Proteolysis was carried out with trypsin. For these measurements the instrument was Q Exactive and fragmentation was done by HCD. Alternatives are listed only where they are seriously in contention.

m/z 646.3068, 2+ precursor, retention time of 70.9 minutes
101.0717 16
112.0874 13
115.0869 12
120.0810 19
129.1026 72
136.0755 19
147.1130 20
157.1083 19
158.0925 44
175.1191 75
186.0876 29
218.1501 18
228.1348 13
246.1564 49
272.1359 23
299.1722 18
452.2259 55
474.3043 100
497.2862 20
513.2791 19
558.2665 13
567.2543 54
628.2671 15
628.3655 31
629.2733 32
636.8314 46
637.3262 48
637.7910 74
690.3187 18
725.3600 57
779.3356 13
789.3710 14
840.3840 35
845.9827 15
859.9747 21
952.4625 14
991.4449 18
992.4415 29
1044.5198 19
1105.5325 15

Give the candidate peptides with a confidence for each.
RDQLPN[Deamidated]DNYR (prob. 99%)

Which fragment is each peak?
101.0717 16 immonium Q
112.0874 13 immonium R-NH3
115.0869 12 ?
120.0810 19 ?
129.1026 72 ?
136.0755 19 immonium Y
147.1130 20 ?
157.1083 19 y1-H2O
158.0925 44 y1-NH3
175.1191 75 y1
186.0876 29 ?
218.1501 18 ?
228.1348 13 ?
246.1564 49 ?
272.1359 23 b2
299.1722 18 ?
452.2259 55 y3
474.3043 100 ?
497.2862 20 ?
513.2791 19 b4
558.2665 13 ?
567.2543 54 y4
628.2671 15 ?
628.3655 31 ?
629.2733 32 ?
636.8314 46 ?
637.3262 48 ?
637.7910 74 precursor-NH3^2
690.3187 18 ?
725.3600 57 b6
779.3356 13 y6
789.3710 14 ?
840.3840 35 b7
845.9827 15 ?
859.9747 21 ?
952.4625 14 ?
991.4449 18 ?
992.4415 29 ?
1044.5198 19 ?
1105.5325 15 ?

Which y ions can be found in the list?
y1, y3, y4 and y6.

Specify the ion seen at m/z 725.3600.
Ion b6 is the peak at m/z 725.3600: the first 6 residues (RDQLPN), charge 1+.

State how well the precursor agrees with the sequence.
+2.9 ppm, based on a calculated m/z of 646.3049.

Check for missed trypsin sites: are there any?
1 in total, after R1.